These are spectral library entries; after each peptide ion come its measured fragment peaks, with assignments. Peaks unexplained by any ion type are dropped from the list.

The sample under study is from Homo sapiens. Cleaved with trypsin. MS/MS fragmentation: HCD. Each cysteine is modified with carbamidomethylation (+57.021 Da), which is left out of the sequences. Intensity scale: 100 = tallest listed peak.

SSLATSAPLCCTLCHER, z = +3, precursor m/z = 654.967
147.077	8	a2
173.093	7	int(AT)
173.129	8	int(SL-28)
175.072	11	b2
175.120	15	y1
183.150	16	int(PL-28)
185.129	6	int(LA)
201.124	6	int(SL)
211.145	9	int(PL)
270.145	42	b3-18
288.156	16	b3
304.162	9	y2
359.193	6	b4
371.176	9	int(PLC)
441.222	12	y3
568.227	19	y8^2
601.251	19	y4
624.768	9	y9^2
673.295	100	y10^2
708.814	24	y11^2
714.338	11	y5
752.331	8	y12^2
802.853	11	y13^2
815.385	16	y6
838.376	7	y14^2
975.415	23	y7
1135.446	32	y8
1248.535	10	y9
1345.585	32	y10
Confidence in the match: near certain

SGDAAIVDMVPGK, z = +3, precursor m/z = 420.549
104.054	25	immonium M
129.103	50	y1-18
130.087	33	y1-17
147.113	60	y1
204.135	24	y2
247.076	10	int(DM)
260.088	14	b3
301.188	100	y3
331.127	9	b4
384.150	13	b5-18
400.258	10	y4
402.163	31	b5
515.249	10	b6
628.319	21	y6-18
646.325	13	y6
Confidence in the match: near certain